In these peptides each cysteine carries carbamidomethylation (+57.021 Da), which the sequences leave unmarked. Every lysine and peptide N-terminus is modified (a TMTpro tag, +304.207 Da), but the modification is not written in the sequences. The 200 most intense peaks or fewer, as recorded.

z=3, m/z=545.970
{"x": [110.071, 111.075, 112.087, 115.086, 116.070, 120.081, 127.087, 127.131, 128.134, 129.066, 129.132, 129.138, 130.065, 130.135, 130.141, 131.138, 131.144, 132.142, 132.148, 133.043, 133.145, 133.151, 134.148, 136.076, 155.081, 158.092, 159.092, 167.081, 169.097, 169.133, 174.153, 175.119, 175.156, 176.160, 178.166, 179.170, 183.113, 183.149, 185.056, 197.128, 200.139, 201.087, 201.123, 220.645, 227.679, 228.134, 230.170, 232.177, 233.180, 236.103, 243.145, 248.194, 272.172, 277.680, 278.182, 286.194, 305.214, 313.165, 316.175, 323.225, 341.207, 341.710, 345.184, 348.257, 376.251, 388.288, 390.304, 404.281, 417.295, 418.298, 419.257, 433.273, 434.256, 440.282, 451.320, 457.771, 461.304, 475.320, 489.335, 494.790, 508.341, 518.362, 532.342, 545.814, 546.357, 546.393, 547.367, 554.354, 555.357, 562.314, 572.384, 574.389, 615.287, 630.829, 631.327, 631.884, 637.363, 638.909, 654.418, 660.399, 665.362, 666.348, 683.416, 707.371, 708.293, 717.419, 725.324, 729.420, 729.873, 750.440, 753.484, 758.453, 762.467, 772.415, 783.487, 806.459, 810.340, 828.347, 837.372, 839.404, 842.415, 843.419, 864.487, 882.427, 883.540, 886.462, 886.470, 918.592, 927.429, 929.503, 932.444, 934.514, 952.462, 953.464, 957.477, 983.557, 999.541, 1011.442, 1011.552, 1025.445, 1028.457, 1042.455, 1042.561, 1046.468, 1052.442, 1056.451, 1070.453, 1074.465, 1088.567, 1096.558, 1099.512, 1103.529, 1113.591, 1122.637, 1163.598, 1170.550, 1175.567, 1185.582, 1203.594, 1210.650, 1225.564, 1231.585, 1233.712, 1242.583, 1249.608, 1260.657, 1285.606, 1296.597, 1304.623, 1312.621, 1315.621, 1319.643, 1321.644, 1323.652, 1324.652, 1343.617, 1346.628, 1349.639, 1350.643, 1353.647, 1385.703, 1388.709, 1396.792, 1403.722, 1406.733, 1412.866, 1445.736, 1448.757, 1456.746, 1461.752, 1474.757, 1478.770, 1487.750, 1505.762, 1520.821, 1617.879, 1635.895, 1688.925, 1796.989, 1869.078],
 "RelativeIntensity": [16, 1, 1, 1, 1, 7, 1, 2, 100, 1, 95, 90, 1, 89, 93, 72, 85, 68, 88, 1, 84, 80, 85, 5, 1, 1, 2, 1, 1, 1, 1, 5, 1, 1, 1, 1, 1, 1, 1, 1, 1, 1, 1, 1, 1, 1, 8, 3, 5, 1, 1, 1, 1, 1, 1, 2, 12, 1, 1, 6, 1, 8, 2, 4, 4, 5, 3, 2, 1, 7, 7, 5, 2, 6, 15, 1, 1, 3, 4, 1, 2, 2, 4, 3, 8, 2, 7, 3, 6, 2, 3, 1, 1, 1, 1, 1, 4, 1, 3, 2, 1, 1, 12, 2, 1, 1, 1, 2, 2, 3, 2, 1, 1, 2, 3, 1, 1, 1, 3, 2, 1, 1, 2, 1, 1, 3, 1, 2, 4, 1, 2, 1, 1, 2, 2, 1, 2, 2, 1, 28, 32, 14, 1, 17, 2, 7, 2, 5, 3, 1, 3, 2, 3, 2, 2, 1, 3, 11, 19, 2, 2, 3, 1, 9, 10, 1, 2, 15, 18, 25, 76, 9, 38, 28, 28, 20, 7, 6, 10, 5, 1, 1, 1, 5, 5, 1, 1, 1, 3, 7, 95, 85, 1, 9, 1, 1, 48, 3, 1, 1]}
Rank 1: AFNINPSDK, carrying a sodium ion in place of a proton (+21.982 Da) at an undetermined site (prob. 40%); another sequence or form (prob. 60%)
Fragment matches: 128.134 [tag reporter] | 129.132 [tag reporter] | 130.141 [tag reporter] | 129.138 [tag reporter] | 130.135 [tag reporter] | 132.148 [tag reporter] | 131.144 [tag reporter] | 134.148 [tag reporter] | 133.145 [tag reporter] | 133.151 [tag reporter] | 131.138 [tag reporter] | 132.142 [tag reporter] | 1635.895 [p] | 451.320 [y(1)] | 305.214 [cleaved tag] | 1185.582 [b(8)] | 120.081 [immonium F] | 376.251 [b(1)] | 348.257 [a(1)] | 637.363 [b(3)] | 1113.591 [y(7)] | 886.462 [y(5)] | 750.440 [b(4)] | 864.487 [b(5)] | 772.415 [y(4)] | 127.131 [tag reporter] | 999.541 [y(6)] | 1260.657 [y(8)] | 631.327 [y(8)^2+ isotope] | 630.829 [y(8)^2+] | 1096.558 [y(7)-NH3]

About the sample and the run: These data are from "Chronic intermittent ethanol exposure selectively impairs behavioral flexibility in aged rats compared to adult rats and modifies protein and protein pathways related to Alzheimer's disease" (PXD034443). This one is from Rattus norvegicus. Recorded for this sample: material: hippocampus; time: aged (70 weeks old at start); tmt mix: ethanol gavage and water gavage rats; fraction: 10. Cleavage enzyme: trypsin. The mass spectrometer used for acquisition was Q Exactive HF.